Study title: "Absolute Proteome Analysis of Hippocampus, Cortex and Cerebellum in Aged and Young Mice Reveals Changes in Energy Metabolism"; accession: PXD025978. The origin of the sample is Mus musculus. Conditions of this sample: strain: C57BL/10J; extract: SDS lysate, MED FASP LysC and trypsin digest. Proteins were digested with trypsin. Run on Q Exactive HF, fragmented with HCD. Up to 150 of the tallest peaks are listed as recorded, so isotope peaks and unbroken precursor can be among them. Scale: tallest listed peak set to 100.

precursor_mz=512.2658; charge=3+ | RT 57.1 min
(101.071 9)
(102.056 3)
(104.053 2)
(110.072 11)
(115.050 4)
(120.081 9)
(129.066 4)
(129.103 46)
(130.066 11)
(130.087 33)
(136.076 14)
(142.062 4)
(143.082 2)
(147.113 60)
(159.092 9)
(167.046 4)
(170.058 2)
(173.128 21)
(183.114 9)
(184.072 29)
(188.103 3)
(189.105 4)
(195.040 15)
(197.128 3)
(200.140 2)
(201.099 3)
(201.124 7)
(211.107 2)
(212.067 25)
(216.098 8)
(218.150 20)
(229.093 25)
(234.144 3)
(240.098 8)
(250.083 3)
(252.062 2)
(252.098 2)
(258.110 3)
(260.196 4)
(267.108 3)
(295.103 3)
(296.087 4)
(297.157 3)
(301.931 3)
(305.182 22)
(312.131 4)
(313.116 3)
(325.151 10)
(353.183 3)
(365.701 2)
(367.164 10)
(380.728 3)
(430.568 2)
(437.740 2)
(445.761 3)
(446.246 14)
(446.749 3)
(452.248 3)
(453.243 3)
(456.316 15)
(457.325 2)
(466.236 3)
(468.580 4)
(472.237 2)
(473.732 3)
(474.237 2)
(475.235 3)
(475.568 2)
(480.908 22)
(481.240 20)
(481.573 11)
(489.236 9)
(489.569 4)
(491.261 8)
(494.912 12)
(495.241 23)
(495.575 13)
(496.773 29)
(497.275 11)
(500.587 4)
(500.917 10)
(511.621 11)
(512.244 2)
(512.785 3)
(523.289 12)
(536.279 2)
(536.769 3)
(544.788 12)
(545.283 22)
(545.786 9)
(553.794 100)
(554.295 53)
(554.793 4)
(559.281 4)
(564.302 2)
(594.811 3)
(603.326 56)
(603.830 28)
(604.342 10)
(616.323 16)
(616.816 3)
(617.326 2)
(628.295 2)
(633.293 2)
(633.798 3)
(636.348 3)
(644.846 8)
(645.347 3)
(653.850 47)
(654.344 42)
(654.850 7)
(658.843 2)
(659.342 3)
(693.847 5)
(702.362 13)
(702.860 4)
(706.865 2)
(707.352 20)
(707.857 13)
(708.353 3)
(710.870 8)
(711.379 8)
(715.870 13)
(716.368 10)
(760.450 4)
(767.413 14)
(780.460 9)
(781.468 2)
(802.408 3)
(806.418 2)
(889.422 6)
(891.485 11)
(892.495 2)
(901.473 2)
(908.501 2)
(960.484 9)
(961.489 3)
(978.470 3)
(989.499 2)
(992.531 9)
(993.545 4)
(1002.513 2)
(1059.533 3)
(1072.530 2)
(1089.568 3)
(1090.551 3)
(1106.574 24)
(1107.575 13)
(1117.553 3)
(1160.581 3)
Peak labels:
147.113: y1
218.150: y2
305.182: y3
491.261: y4
604.342: y5
760.450: y6
380.728: y6^2
891.485: y7
446.246: y7^2
992.531: y8
496.773: y8^2
1106.574: y9
553.794: y9^2
603.326: y10^2
653.850: y11^2
710.870: y12^2
229.093: b2
129.103: y1-H2O
130.087: y1-NH3
200.140: y2-H2O
201.124: y2-NH3
437.740: y7-NH3^2
544.788: y9-H2O^2
545.283: y9-NH3^2
594.811: y10-NH3^2
644.846: y11-H2O^2
702.362: y12-NH3^2
212.067: b2-NH3
312.131: b3-H2O
313.116: b3-NH3
201.099: a2
188.103: int(NT-CO)
216.098: int(NT)
104.053: immonium M
159.092: immonium W
446.749: y7^2 iso1
497.275: y8^2 iso1
545.786: y9-NH3^2 iso1
554.295: y9^2 iso1
554.793: y9^2 iso2
603.830: y10^2 iso1
645.347: y11-H2O^2 iso1
702.860: y12-NH3^2 iso1
892.495: y7 iso1
1107.575: y9 iso1
Peptide call: NNTVNTMRLWSAK
Confidence: 99%
Mods: none | Calculated monoisotopic mass: 1533.7722 Da | Precursor mass error: +2.2 ppm | Protein: Glycogen phosphorylase, brain form (Pygb, Q8CI94) | Location: 236-248 | Taxon: Mus musculus | Measured neutral mass: 1533.776 Da